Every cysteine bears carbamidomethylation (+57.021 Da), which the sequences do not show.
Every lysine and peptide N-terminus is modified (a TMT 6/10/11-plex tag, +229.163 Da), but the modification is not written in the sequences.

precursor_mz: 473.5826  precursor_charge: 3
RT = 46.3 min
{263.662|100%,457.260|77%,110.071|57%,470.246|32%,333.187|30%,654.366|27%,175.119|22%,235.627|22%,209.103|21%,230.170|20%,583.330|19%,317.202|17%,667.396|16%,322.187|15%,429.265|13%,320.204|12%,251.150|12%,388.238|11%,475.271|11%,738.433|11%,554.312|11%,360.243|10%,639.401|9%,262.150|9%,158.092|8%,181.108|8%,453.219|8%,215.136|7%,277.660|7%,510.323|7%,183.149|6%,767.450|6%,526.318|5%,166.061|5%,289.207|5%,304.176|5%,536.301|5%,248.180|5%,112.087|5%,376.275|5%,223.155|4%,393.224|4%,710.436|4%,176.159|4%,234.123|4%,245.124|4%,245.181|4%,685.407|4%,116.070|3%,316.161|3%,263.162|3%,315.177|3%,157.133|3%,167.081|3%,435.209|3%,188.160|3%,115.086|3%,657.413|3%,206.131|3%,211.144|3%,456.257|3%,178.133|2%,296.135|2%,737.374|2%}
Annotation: 175.119: y1; 262.150: y2; 333.187: y3; 470.246: y4; 235.627: y4^2; 583.330: y5; 654.366: y6; 767.450: y7; 317.202: b1; 388.238: b2; 158.092: y1-NH3; 245.124: y2-NH3; 315.177: y3-H2O; 316.161: y3-NH3; 453.219: y4-NH3; 457.260: b3-H3PO4; 554.312: b4-H3PO4; 667.396: b5-H3PO4; 738.433: b6-H3PO4; 289.207: a1; 360.243: a2; 181.108: HA-CO internal; 183.149: PL-CO internal; 209.103: HA internal; 211.144: PL internal; 223.155: LH-CO internal; 251.150: LH internal; 296.135: HAS internal; 322.187: ALH internal; 393.224: ALHA internal; 110.071: immonium H; 112.087: immonium R-NH3; 230.170: whole tag
Peptide matches:
- SAS[Phospho]PLALHASR [99%]
Molecular formula: C55[13C]4H101N17[15N]O20P | Monoisotopic mass: 1417.7282 Da | Precursor error: -1.5 ppm | Backbone bonds with an ion: 9 of 10 | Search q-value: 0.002 | Source protein: MICAL-like protein 1 (MICALL1, Q8N3F8) | Protein's organism: Homo sapiens | Specificity: one end was not made by the enzyme

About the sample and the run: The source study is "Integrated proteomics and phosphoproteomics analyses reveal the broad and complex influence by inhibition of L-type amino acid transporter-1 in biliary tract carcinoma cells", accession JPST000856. This sample is of Homo sapiens origin. The proteins underwent trypsin digestion. Acquired on Q Exactive.